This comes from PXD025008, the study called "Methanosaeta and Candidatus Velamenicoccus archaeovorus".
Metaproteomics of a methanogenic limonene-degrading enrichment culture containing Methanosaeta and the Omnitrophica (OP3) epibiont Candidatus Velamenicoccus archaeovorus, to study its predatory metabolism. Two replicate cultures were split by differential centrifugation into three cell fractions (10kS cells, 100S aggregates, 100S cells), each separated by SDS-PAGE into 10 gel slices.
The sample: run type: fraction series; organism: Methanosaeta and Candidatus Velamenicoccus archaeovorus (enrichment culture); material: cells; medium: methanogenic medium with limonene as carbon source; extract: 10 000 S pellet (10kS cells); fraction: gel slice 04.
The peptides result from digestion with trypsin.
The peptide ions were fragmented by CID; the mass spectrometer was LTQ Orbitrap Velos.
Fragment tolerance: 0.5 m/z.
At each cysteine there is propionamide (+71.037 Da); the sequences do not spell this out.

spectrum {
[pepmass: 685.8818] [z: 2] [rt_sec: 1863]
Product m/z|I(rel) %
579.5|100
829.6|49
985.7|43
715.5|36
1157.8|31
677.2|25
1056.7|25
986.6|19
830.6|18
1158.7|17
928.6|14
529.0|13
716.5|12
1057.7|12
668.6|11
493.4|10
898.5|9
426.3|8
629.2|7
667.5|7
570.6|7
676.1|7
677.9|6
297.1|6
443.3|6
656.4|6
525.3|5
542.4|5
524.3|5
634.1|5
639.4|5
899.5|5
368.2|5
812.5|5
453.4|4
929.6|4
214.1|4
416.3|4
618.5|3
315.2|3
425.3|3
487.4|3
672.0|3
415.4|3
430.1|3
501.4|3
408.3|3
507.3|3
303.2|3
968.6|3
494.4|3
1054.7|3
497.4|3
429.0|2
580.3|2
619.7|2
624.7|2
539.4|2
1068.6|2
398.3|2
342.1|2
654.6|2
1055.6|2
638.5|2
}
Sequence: NVTAGVNPMALKR
ID confidence: 0.99
Molecular formula: C58H103N19O17S | Precursor mass error: -0.7 ppm | Explained intensity: 80% | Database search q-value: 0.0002 | Observed mass: 1369.749 Da | Stretches of unproven order: N1-V2, K12-R13
Identified fragments: 303.2 -> y2, 315.2 -> b3, 368.2 -> b4-18, 398.3 -> y3-18, 416.3 -> y3, 425.3 -> b5-18, 426.3 -> b5-17, 443.3 -> b5, 487.4 -> y4, 493.4 -> y9^2, 524.3 -> b6-18, 525.3 -> b6-17, 529.0 -> y10^2, 542.4 -> b6, 579.5 -> y11^2, 618.5 -> y5, 638.5 -> b7-18, 639.4 -> b7-17, 656.4 -> b7, 677.2 -> precursor-18^2, 715.5 -> y6, 716.5 -> y6 M+1, 812.5 -> y7-17, 829.6 -> y7, 830.6 -> y7 M+1, 928.6 -> y8, 929.6 -> y8 M+1, 968.6 -> y9-17, 985.7 -> y9, 986.6 -> y9 M+1, 1056.7 -> y10, 1057.7 -> y10 M+1, 1068.6 -> b11, 1157.8 -> y11, 1158.7 -> y11 M+1